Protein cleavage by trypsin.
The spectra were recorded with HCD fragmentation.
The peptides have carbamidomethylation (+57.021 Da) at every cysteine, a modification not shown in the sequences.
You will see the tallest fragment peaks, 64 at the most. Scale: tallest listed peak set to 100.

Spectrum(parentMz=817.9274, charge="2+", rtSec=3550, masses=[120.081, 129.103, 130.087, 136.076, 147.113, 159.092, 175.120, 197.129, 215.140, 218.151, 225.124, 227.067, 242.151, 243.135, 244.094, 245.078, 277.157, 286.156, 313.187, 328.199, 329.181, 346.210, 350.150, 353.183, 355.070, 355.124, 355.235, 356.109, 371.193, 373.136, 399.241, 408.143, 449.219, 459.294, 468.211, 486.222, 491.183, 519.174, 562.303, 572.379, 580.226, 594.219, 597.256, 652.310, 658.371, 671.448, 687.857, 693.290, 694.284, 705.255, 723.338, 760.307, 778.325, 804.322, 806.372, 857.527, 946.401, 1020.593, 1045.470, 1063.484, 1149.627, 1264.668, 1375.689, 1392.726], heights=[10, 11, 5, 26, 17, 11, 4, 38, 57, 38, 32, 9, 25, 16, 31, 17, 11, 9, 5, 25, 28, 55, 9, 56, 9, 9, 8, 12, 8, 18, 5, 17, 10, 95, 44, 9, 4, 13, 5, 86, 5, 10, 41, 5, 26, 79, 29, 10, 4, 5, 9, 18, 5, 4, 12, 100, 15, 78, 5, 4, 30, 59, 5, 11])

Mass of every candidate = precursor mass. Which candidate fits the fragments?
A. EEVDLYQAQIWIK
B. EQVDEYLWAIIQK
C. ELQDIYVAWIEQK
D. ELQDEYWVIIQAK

The answer is D.

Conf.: very strong, 99%
Assignments:
129.103 y1-H2O
130.087 y1-NH3
136.076 immonium Y
147.113 y1
159.092 immonium W
215.140 a2
218.151 y2
225.124 b2-H2O
227.067 internal-DE-H2O
242.151 internal-LQ
243.135 b2
244.094 internal-QD
245.078 internal-DE
286.156 internal-WV
313.187 internal-IQA
328.199 y3-H2O
329.181 y3-NH3
346.210 y3
350.150 internal-YW
353.183 b3-H2O
355.124 internal-QDE-H2O
355.235 internal-IIQ
371.193 b3
373.136 internal-QDE
399.241 internal-WVI
408.143 internal-DEY
449.219 internal-YWV
459.294 y4
468.211 b4-H2O
486.222 b4
562.303 internal-YWVI
572.379 y5
594.219 internal-DEYW
597.256 b5-H2O
671.448 y6
687.857 y11-H2O(2+)
778.325 b6
857.527 y7
946.401 b7-H2O
1020.593 y8
1045.470 b8-H2O
1063.484 b8
1149.627 y9
1264.668 y10
1375.689 y11-NH3
1392.726 y11